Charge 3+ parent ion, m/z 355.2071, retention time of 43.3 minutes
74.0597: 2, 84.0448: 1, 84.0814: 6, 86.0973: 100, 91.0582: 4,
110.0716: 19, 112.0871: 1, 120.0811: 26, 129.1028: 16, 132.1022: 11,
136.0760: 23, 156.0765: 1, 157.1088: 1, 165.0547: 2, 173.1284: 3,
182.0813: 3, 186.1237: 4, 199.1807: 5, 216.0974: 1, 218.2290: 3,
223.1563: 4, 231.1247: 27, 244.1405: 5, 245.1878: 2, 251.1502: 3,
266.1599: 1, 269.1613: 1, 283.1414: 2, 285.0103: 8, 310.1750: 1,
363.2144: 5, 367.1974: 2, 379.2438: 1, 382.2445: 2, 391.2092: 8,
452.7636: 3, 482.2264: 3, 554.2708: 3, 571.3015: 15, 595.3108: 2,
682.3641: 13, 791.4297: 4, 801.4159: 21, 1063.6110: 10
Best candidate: RSFYKHIL (fairly high) or RYAYKIHL (very low)
The evidence is split between these peptides.
Modifications: none
Elemental formula: C51H78N14O11
Precursor error: +1.9 ppm
Intensity explained: 70%
Backbone bonds with an ion: 6 of 7
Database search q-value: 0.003
Stretches of unproven order: R1-S2
Peaks accounted for under the best match:
132.1022  y1
245.1878  y2
382.2445  y3
244.1405  b2
391.2092  b3
554.2708  b4
682.3641  b5
801.4159  b6-18
363.2144  a3
1063.6110  parent
223.1563  internal-HI-28
251.1502  internal-HI
266.1599  internal-KH
379.2438  internal-KHI
84.0814  immonium K-17
86.0973  immonium L/I
110.0716  immonium H
112.0871  immonium R-17
120.0811  immonium F
136.0760  immonium Y

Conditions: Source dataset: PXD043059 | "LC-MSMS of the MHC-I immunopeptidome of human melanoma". Biological source: Homo sapiens. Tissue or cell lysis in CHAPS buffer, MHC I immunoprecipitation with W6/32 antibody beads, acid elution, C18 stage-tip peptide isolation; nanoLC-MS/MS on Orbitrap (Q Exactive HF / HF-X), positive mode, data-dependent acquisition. Sample conditions: extract: MHC class I immunoprecipitated peptides. Keep in mind that nobody digested this sample with a protease before measuring it.